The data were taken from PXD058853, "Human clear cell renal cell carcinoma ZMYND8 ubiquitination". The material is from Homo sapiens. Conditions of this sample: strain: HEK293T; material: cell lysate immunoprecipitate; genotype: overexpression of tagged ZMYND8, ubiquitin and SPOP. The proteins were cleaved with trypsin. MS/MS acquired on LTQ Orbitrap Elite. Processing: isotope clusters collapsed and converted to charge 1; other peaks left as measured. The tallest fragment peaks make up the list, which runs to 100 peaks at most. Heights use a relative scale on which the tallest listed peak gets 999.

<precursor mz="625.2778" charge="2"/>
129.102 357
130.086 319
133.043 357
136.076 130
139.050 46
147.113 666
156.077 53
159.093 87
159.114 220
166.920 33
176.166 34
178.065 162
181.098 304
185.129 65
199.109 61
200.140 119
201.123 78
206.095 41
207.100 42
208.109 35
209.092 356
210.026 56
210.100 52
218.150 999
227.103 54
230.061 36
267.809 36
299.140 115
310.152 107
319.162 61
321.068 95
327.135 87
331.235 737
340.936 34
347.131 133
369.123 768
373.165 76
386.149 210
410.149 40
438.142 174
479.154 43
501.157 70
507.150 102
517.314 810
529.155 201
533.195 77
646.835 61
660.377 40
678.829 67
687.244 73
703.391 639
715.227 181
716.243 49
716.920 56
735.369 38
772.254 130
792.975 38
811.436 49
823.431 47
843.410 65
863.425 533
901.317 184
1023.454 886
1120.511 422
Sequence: EPC(cam)C(cam)WWLAK (almost certain, 99%)
Formula: C57H80N14O14S2
Precursor mass error: -0.8 ppm
Intensity explained: 75%
Bond coverage: 8 of 8
Protein: Fragile X messenger ribonucleoprotein 1 (FMR1, Q06787)
Annotation: 129.102 y1-H2O | 130.086 y1-NH3 | 133.043 imm C(cam) | 147.113 y1 | 159.093 imm W | 185.129 LA internal | 199.109 a2 | 200.140 y2-H2O | 201.123 y2-NH3 | 209.092 b2-H2O | 218.150 y2 | 227.103 b2 | 321.068 C(cam)C(cam) internal | 331.235 y3 | 369.123 b3-H2O | 373.165 WW internal | 507.150 C(cam)C(cam)W internal | 517.314 y4 | 529.155 b4-H2O | 533.195 C(cam)WW internal | 703.391 y5 | 715.227 b5-H2O | 863.425 y6 | 901.317 b6-H2O | 1023.454 y7 | 1120.511 y8